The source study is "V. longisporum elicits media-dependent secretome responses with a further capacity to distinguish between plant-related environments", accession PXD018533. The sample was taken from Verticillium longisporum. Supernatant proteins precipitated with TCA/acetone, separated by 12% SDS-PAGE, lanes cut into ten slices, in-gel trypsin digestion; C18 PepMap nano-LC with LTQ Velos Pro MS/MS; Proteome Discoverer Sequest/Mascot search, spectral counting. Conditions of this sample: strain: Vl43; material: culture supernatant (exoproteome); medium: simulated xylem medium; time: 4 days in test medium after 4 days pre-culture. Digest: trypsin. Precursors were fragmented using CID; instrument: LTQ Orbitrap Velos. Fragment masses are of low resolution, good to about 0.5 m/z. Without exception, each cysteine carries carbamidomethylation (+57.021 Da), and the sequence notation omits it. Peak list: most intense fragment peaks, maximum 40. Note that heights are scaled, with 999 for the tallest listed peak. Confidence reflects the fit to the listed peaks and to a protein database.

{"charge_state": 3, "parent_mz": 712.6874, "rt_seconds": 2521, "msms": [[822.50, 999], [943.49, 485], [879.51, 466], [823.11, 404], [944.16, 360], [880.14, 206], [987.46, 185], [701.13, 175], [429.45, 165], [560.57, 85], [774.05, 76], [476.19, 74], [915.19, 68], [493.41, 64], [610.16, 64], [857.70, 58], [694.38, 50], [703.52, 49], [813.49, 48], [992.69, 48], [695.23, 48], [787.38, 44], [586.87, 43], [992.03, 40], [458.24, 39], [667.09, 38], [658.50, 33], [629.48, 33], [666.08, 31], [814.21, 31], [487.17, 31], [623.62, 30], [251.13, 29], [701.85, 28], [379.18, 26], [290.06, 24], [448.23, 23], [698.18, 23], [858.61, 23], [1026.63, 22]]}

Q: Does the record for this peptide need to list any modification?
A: No, nothing to report.

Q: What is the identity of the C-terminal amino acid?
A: That is arginine (R).

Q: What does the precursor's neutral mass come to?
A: It comes to 2135.040 Da, via (m/z − 1.00728) × 3.

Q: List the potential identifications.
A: YSGANPTNLVFDPSRDNLR (confident)

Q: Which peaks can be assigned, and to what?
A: 429.45 y7^2+ | 560.57 y9^2+ | 774.05 y13^2+ | 822.50 y14^2+ | 879.51 y15^2+ | 915.19 y16^2+ | 943.49 y17^2+ | 987.46 y18^2+ | 251.13 b2 | 379.18 b4 | 290.06 b3-H2O | 476.19 b5-NH3 | 787.38 b8-H2O

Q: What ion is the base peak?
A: The ion y14^2+ gives the peak at m/z 822.50; it corresponds to the last 14 residues (PTNLVFDPSRDNLR), charge 2+.

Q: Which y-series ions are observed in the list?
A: y7, y9, y13, y14, y15, y16, y17 and y18.

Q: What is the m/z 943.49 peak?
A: m/z 943.49 is y17^2+: the last 17 residues (GANPTNLVFDPSRDNLR), charge 2+.

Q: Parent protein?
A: Carboxylesterase type B domain-containing protein (BN1723_007262, A0A0G4NK44), residues 961 to 979 (shared; other genes: 4).